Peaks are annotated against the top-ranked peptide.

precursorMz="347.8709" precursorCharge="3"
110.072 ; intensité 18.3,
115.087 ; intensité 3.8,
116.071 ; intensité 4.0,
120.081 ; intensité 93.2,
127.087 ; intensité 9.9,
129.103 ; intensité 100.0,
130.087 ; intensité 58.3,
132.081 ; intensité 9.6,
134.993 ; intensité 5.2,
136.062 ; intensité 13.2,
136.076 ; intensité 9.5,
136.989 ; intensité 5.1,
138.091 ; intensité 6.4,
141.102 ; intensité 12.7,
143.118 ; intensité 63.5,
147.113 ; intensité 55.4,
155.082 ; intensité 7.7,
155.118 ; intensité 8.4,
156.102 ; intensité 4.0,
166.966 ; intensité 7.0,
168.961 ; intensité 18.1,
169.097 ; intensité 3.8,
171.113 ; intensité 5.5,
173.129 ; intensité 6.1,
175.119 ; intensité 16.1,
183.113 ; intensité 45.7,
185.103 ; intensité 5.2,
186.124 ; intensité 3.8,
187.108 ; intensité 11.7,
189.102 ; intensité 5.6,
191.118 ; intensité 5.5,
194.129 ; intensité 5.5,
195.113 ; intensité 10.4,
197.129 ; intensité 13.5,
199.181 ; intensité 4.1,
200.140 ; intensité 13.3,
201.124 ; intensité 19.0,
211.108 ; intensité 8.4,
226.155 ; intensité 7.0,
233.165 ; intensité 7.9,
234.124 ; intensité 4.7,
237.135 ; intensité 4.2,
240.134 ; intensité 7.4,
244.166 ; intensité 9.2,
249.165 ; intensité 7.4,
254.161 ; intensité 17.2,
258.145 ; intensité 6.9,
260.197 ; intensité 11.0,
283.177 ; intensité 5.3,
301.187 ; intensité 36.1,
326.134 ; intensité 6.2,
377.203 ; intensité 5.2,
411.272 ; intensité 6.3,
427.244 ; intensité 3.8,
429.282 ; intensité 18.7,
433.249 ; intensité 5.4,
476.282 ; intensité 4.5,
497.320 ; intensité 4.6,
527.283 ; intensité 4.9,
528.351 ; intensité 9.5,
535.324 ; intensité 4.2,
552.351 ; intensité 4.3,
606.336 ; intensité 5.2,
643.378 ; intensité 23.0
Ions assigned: 147.113 y1 +K, 244.166 y2 +P, 301.187 y3 +G, 429.282 y4 +K, 528.351 y5 +V, 643.378 y6 +D, 171.113 b2 +GL, 129.103 y1-H2O, 130.087 y1-NH3, 226.155 y2-H2O, 283.177 y3-H2O, 411.272 y4-H2O, 427.244 y8-H2O++, 143.118 a2
Top hit: GLEVDVKGPK
Match confidence: 99%
Close rivals: none close
Chemical formula: C46H80N12O15
Explained intensity: 43%
Residues whose order the peaks leave open: G1-L2, E3-V4

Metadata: Biological source: Mus musculus. The sample: strain: C57BL/6J; material: isolated lung alveolar type 2 cells; genotype: wild type (WT/CreERT). Digestion was done with trypsin. The peptide ions were fragmented by HCD; the mass spectrometer was Q Exactive HF.